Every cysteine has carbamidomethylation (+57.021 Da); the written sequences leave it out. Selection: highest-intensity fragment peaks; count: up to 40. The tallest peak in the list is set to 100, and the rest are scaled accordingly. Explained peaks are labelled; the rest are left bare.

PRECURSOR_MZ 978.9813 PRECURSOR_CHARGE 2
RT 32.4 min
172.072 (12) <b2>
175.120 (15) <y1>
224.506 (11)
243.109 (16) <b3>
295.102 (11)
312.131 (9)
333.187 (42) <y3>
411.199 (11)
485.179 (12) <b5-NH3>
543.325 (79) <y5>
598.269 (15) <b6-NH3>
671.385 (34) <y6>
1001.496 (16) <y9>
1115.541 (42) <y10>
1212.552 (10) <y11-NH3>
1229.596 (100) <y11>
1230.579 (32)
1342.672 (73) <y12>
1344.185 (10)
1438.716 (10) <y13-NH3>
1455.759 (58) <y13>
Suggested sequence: GNACVILNNNSEQPIGTR
Certainty: 99%
Other candidates: n/a
PTMs: only the fixed ones
Calculated mass: 1955.9483 Da
Cleavages seen: 11 of 17
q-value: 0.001
Precursor neutral mass: 1955.948 Da
Order not shown by the fragments: G1-N2, C4-V5, N10-E12, P14-I15, G16-T17

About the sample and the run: enzyme=trypsin. Fragmentation was carried out by HCD.